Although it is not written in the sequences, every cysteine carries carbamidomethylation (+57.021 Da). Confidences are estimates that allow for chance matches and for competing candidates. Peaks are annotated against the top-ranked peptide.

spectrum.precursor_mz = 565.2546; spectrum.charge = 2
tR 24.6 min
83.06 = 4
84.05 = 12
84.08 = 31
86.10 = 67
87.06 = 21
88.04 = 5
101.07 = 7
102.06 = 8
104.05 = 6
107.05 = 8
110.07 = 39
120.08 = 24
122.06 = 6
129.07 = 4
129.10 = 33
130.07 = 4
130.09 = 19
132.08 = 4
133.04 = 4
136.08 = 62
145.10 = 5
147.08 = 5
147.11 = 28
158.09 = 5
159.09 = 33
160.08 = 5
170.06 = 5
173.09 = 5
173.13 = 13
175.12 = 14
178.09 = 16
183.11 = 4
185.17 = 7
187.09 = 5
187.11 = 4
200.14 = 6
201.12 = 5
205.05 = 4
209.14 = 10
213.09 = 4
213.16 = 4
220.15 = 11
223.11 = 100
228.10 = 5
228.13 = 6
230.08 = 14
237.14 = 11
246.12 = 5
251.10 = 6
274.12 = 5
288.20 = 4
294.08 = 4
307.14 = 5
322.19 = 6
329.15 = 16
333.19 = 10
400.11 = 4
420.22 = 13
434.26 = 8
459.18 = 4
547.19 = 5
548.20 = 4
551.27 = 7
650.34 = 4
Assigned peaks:
  147.11 y1 +K
  333.19 y2 +W
  420.22 y3 +S
  551.27 y4 +M
  650.34 y5 +V
  251.10 b2 +SY
  129.10 y1-H2O
  130.09 y1-NH3
  223.11 a2
  329.15 int(NDV)
  84.08 imm K-NH3
  87.06 imm N
  88.04 imm D
  104.05 imm M
  136.08 imm Y
  159.09 imm W
Ranking:
- SYNDVMSWK: 0.99
PTMs: none
Calculated monoisotopic mass: 1128.4910 Da
Precursor error: +3.2 ppm
Explained intensity: 48%
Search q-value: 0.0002
Protein match: Transaminated amino acid decarboxylase (ARO10, Q06408)
Position in protein: 554-562
Organism: Saccharomyces cerevisiae
Neutral mass: 1128.495 Da
Stretches of unproven order: S1-Y2, N3-D4

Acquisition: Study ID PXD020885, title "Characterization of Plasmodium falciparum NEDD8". Species of origin: Saccharomyces cerevisiae. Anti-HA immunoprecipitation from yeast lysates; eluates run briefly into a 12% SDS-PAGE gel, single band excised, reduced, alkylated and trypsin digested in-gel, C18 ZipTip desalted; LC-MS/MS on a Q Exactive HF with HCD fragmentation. The sample: strain: BY4741; material: anti-HA immunoprecipitate of cell lysate; genotype: rub1 deletion expressing HA-tagged P. falciparum NEDD8; treatment: anti-HA immunoprecipitation; medium: YPD; extract: in-gel tryptic digest. The peptides result from digestion with trypsin. Setup: Q Exactive HF, HCD.